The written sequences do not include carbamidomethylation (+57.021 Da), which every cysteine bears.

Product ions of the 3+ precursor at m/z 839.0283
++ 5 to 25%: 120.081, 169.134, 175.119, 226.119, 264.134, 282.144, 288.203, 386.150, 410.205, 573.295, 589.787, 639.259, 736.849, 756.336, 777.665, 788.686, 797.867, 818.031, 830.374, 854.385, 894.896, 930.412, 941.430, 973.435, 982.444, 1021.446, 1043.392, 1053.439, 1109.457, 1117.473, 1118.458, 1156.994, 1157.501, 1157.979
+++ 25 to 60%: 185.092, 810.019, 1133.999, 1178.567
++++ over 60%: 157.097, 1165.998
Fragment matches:
immonium F	120.08
a2	157.10
b2	185.09
internal PQ	226.12
b3-H2O	264.13
b3	282.14
internal PQC	386.15
b4	410.21
b6-H2O	639.26
y12(2+)	736.85
y21(3+)	810.02
y17(2+)	973.44
b10	1043.39
y18(2+)	1053.44
y19(2+)	1117.47
y20-H2O(2+)	1156.99
y20-NH3(2+)	1157.50
y20(2+)	1166.00
Candidate: SPPQCSAEGEFMPVQCKFVN[Deamidated]TT, probability 0.35; else SPPQCSAEGEFMPVQ[Deamidated]CKFVNTT, probability 0.25; else something else, probability 0.40
These differ only in where the modification sits.
Observed mass: 2514.063 Da

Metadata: The sample was sourced from Homo sapiens. MS/MS fragmentation: HCD.